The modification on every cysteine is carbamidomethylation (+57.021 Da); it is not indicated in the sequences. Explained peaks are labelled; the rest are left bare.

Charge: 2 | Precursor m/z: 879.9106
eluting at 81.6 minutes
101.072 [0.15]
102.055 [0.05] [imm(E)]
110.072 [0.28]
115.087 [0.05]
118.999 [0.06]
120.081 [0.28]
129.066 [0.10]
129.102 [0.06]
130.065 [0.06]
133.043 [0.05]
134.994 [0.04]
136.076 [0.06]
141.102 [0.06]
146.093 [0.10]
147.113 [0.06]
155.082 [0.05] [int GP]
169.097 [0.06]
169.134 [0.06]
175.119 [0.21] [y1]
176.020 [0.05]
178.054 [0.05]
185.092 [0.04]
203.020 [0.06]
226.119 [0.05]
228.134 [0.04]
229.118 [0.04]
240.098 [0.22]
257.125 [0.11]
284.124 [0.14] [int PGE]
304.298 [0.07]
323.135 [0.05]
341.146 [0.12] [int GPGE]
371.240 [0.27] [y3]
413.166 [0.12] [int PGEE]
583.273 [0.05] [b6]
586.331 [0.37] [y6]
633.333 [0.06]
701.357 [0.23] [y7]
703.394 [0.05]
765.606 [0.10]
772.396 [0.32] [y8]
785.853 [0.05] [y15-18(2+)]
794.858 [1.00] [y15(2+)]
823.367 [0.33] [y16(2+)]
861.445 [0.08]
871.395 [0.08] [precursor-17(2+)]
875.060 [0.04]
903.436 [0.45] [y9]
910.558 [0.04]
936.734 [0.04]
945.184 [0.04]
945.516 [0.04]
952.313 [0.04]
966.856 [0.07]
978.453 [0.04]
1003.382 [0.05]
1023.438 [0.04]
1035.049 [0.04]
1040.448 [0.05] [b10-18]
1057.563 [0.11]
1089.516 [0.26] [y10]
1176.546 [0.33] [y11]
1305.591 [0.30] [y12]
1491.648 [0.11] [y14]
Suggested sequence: LGPGEESWMADGGTPVR
Certainty: 0.99
Modifications: none | Elemental formula: C75H115N21O26S | Source protein: KRAB domain-containing protein 4 (KRBOX4, Q5JUW0) | Measured neutral mass: 1757.807 Da

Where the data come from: The sample was taken from Homo sapiens. Peptides were produced with trypsin as the protease. The fragments were produced by HCD.